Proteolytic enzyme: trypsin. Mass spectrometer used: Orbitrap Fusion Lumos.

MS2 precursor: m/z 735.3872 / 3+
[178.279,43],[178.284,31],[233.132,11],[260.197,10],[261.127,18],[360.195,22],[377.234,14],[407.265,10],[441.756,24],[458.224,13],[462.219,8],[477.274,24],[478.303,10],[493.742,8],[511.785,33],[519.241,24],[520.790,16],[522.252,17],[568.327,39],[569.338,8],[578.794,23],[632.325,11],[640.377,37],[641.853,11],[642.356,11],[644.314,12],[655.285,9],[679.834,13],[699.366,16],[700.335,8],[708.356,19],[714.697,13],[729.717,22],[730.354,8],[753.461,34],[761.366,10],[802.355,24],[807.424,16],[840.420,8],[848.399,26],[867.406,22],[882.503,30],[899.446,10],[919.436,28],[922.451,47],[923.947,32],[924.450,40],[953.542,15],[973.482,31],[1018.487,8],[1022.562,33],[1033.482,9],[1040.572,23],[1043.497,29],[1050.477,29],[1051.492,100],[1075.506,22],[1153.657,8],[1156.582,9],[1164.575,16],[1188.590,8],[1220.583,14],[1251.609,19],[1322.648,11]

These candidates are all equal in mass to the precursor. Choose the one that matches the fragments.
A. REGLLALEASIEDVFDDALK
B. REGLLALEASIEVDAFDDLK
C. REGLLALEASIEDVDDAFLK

C, peptide REGLLALEASIEDVDDAFLK.

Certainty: secure
Annotated peaks: y2 at 260.197; b7^2 at 377.234; y3 at 407.265; b8^2 at 441.756; b9^2 at 477.274; y4 at 478.303; b10-H2O^2 at 511.785; b10^2 at 520.790; b11-H2O^2 at 568.327; b5 at 569.338; b6 at 640.377; b12^2 at 641.853; b12^2+i at 642.356; b13^2 at 699.366; y6 at 708.356; precursor-NH3^3 at 729.717; b7 at 753.461; y7 at 807.424; b8 at 882.503; b17^2 at 899.446; y8 at 922.451; b9 at 953.542; b10-H2O at 1022.562; y9-H2O at 1033.482; b10 at 1040.572; y9 at 1051.492; b11 at 1153.657; y10 at 1164.575; y11 at 1251.609; y12 at 1322.648
Likely co-fragmented peptide: HSMEVAFLAGLMASELGEDAK, 3+, precursor 736.02. Ions: y4 at 462.219; y5 at 519.241; y6 at 632.325; b6 at 655.285; y7 at 761.366; b7 at 802.355; y8 at 848.399; y9 at 919.436; b10 at 1043.497; y10 at 1050.477; b11 at 1156.582; y12 at 1220.583